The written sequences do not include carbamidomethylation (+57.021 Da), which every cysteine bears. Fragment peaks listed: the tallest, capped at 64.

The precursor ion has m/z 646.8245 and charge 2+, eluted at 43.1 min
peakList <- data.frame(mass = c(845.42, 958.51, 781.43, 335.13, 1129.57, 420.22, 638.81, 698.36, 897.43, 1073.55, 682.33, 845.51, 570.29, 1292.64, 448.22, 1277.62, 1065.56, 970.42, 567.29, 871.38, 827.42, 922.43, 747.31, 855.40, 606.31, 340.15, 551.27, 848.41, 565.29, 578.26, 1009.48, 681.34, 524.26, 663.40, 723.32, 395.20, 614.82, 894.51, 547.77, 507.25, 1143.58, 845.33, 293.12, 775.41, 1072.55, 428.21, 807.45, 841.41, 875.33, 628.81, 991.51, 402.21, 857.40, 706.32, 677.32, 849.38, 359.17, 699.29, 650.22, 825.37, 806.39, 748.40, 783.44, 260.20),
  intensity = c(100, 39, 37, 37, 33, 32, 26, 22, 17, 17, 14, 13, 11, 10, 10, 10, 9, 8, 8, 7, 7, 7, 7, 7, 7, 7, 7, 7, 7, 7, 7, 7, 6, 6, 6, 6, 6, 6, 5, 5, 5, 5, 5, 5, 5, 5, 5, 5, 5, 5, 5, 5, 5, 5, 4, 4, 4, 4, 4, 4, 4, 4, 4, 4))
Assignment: YGNLFQM[Oxidation]YLK
Confidence: very high
PTMs: oxidation on M7
Molecular formula: C61H89N13O16S
Theoretical neutral mass: 1291.6271 Da
Cleavages seen: 7 of 9
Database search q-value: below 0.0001
Observed mass: 1291.634 Da
Order taken from the database: M7-Y8, L9-K10
Ions assigned:
845.42: y6
958.51: y7
781.43: y6-CH4SO
335.13: b3
1129.57: y9
698.36: y5
570.29: y4
1292.64: p
448.22: b4
565.29: y9²⁺
578.26: b5-NH3
681.34: y5-NH3
894.51: y7-CH4SO
1072.55: y8
706.32: b6-NH3
806.39: b7-CH4SO
260.20: y2

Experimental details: Biological source: Flavobacterium johnsoniae. Proteolysis was carried out with trypsin. The peptides were measured on timsTOF Pro.